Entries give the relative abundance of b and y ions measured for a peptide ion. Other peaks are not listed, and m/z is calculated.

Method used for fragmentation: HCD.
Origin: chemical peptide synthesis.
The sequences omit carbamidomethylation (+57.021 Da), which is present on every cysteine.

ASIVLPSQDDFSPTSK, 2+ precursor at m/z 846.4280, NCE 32
147.113 2 y1
159.076 2 b2
234.145 4 y2
272.160 35 b3
335.193 1 y3
371.229 38 b4
432.245 22 y4
484.313 3 b5
519.277 13 y5
604.775 20 y11++
661.317 6 y12++
666.346 11 y6
781.373 8 y7
896.400 7 y8
1024.458 4 y9
1111.490 10 y10
1208.543 100 y11
1321.627 16 y12
1420.695 4 y13

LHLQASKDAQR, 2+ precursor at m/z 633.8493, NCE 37
175.119 10 y1
251.150 100 b2
303.178 2 y2
364.234 30 b3
374.215 29 y3
388.206 1 y7++
452.236 1 y8++
489.242 6 y4
492.293 3 b4
508.778 6 y9++
563.330 2 b5
577.307 20 y10++
617.337 3 y5
704.369 15 y6
775.406 34 y7
903.464 44 y8
964.521 1 b9
1016.548 69 y9

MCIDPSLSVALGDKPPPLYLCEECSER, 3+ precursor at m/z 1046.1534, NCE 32
175.119 6 y1
292.078 100 b2
304.162 1 y2
391.194 1 y3
405.158 13 y6++
405.162 13 b3
520.189 23 b4
551.224 5 y4
680.267 5 y5
704.274 2 b6
728.316 4 y11++
776.842 15 y12++
809.309 3 y6
817.358 4 b7
825.369 31 y13++
889.416 10 y14++
904.390 2 b8
946.930 2 y15++
969.340 8 y7
975.440 8 y16++
1003.459 1 b9
1031.982 6 y17++
1067.501 11 y18++
1074.496 1 b10
1082.424 7 y8
1117.035 5 y19++
1160.551 13 y20++
1217.093 4 y21++
1245.487 7 y9
1260.609 6 y22++
1309.135 51 y23++
1366.649 19 y24++
1423.191 10 y25++
1455.624 7 y11
1552.677 14 y12
1649.730 48 y13
1777.825 4 y14
1949.873 3 y16

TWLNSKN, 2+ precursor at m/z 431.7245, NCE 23
133.061 9 y1
288.134 67 b2
348.188 17 y3
365.698 1 b6++
381.201 6 y6++
401.218 3 b3
462.231 28 y4
515.261 1 b4
575.315 100 y5
602.293 2 b5
730.388 1 b6
761.394 8 y6

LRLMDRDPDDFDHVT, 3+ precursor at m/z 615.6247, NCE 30
110.071 39 immonium H
120.066 2 y1
219.134 7 y2
270.192 1 b2
356.193 2 y3
393.226 1 b6++
450.740 21 b7++
471.220 1 y4
473.201 1 y8++
514.317 1 b4
556.779 7 b9++
608.765 1 y10++
614.293 19 b10++
618.288 1 y5
629.344 5 b5
687.827 3 b11++
733.315 1 y6
745.341 100 b12++
785.445 1 b6
788.341 1 y13++
813.870 46 b13++
900.472 2 b7
945.395 2 y8

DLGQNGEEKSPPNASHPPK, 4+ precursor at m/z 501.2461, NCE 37
147.113 23 y1
171.113 9 y3++
229.118 21 b2
244.166 31 y2
341.218 100 y3
424.225 9 y8++
472.751 34 y9++
478.277 4 y4
492.248 5 y14+++
565.309 7 y5
636.346 10 y6
644.836 5 y12++
737.868 8 y14++
750.389 12 y7
794.889 11 y15++
847.442 23 y8
944.495 26 y9
1031.527 12 y10

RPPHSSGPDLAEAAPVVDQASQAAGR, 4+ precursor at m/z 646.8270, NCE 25
175.119 3 y1
232.140 11 y2
254.161 3 b2
295.156 2 y6++
303.178 11 y3
330.675 1 y7++
374.215 20 y4
394.704 4 y8++
415.539 2 b12+++
439.218 6 b13+++
452.218 4 y9++
462.897 14 b14+++
466.223 5 b9++
495.248 10 b15+++
501.752 2 y10++
502.273 14 y5
522.765 7 b10++
528.271 5 b16+++
558.283 12 b11++
561.293 5 b17+++
589.305 55 y6
599.636 6 b18+++
599.812 20 y12++
622.805 24 b12++
635.331 5 y13++
642.322 13 b19+++
658.323 40 b13++
660.342 35 y7
662.337 3 b6
666.001 9 b20+++
693.842 100 b14++
695.012 3 b21+++
719.358 2 b7
735.371 2 y15++
742.368 10 b15++
761.377 3 b23+++
788.401 12 y8
791.902 53 b16++
827.431 2 y17++
841.436 20 b17++
884.945 2 y18++
898.950 12 b18++
903.428 21 y9
962.979 7 b19++
998.498 3 b20++
1002.496 9 y10
1115.559 2 b11
1198.617 5 y12
1386.676 3 b14

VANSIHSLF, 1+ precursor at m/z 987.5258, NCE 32
372.188 43 b4
503.261 100 y4
622.331 64 b6
709.363 58 b7
822.447 46 b8